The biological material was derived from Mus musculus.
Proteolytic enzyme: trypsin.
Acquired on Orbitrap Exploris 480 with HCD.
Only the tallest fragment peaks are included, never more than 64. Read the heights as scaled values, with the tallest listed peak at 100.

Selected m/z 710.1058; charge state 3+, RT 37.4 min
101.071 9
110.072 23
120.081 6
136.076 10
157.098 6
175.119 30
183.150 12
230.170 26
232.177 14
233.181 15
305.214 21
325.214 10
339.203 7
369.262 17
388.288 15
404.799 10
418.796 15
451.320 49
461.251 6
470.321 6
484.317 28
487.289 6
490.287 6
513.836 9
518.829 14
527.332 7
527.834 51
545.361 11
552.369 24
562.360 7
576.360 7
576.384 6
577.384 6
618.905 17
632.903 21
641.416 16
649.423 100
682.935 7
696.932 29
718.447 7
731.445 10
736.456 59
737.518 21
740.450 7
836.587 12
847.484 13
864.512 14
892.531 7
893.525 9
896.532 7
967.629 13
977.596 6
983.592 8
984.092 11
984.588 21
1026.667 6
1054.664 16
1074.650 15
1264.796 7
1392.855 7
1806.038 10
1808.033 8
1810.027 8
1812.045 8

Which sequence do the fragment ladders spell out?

Charge 3+ and m/z 710.1058 put the neutral mass of the precursor at 2127.296 Da.

Reading from the C-terminal end, the y series starts at water plus a proton (19.018):
y1 451.320: +432.302 = K(+304.21)
y2 552.369: +101.049 = T
y3 649.423: +97.054 = P
y4 736.456: +87.033 = S
y5 864.512: +128.056 = Q
y6 977.596: +113.084 = L/I
y7 1074.650: +97.054 = P
Intact peptide (MH+) less the final y ion: 1053.65 = an unassigned stretch

b ladder, read from the N-terminal end, beginning with a proton (1.007):
b1 737.518: +736.511 = K(+304.21) with the terminal +304.21
b2 836.587: +99.069 = V
b3 967.629: +131.042 = M
b4 1054.664: +87.035 = S
b6 1264.796: +210.132 = a gap that could be L/I + P
b7 1392.855: +128.059 = Q

The assignment is [TMTpro]-K[TMTpro]VMSPLQSPTK[TMTpro], and calculation gives its mass as 2127.291 Da. The mass differences alone cannot distinguish L from I.

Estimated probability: 99%
What each peak is:
* 451.320 = y(1)
* 552.369 = y(2)
* 649.423 = y(3)
* 325.214 = y(3)++
* 736.456 = y(4)
* 864.512 = y(5)
* 977.596 = y(6)
* 1074.650 = y(7)
* 737.518 = b(1)
* 369.262 = b(1)++
* 836.587 = b(2)
* 418.796 = b(2)++
* 967.629 = b(3)
* 484.317 = b(3)++
* 1054.664 = b(4)
* 527.834 = b(4)++
* 576.360 = b(5)++
* 1264.796 = b(6)
* 632.903 = b(6)++
* 1392.855 = b(7)
* 696.932 = b(7)++
* 740.450 = b(8)++
* 718.447 = y(4)-H2O
* 847.484 = y(5)-NH3
* 518.829 = b(4)-H2O++
* 731.445 = b(8)-H2O++
* 1026.667 = a(4)
* 339.203 = internal-PLQ
* 101.071 = imm(Q)
* 305.214 = cleaved tag